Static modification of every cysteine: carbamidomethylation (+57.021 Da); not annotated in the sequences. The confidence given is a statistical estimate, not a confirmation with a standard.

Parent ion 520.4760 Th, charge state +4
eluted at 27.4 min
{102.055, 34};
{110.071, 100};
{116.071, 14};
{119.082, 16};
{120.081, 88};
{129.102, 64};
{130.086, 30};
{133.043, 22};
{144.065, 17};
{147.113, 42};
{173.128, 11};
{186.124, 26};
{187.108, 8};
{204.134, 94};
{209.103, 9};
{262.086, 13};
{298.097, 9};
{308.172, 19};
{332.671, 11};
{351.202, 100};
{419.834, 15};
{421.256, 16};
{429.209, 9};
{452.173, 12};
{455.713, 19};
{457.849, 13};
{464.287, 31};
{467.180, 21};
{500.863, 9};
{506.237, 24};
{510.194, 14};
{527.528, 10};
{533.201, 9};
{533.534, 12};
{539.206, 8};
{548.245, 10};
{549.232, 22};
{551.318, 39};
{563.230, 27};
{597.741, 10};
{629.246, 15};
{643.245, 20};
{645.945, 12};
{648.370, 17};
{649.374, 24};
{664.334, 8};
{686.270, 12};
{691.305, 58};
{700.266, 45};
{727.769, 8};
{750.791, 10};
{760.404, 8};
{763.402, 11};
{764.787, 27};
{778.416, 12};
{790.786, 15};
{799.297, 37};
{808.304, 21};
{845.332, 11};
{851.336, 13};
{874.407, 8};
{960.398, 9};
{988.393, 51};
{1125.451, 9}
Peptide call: (+42.01)-TERFDCHHCNESLFGK, 0.99
Modified residues: acetylation on the N-terminus; Precursor mass error: +0.7 ppm; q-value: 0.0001; Source protein: Four and a half LIM domains protein 2 (FHL2, Q14192); Species: Homo sapiens; Precursor neutral mass: 2077.875 Da; Order taken from the database: E2-R3, F4-D5
Annotated peaks:
| m/z | ion |
|---|---|
| 102.055 | imm E |
| 110.071 | imm H |
| 116.071 | a1 |
| 120.081 | imm F |
| 129.102 | y1-H2O |
| 130.086 | y1-NH3 |
| 133.043 | imm C(cam) |
| 144.065 | b1 |
| 147.113 | y1 |
| 186.124 | y2-H2O |
| 187.108 | y2-NH3 |
| 204.134 | y2 |
| 298.097 | internal-CH |
| 351.202 | y3 |
| 429.209 | b3 |
| 464.287 | y4 |
| 467.180 | b10+++ |
| 510.194 | b11+++ |
| 539.206 | b12+++ |
| 548.245 | internal-ERFD |
| 551.318 | y5 |
| 563.230 | b8++ |
| 643.245 | b9++ |
| 645.945 | y15+++ |
| 691.305 | b5 |
| 700.266 | b10++ |
| 764.787 | b11++ |
| 799.297 | b12-H2O++ |
| 808.304 | b12++ |
| 851.336 | b6 |
| 960.398 | a7 |
| 988.393 | b7 |
| 1125.451 | b8 |

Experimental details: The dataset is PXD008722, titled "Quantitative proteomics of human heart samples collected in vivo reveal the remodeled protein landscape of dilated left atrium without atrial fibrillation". Sample origin: Homo sapiens. Conditions of this sample: material: right atrium biopsy; clinical group: mitral valve regurgitation; fraction: 6. Peptides were generated by digestion with trypsin. Acquisition: HCD on Q Exactive.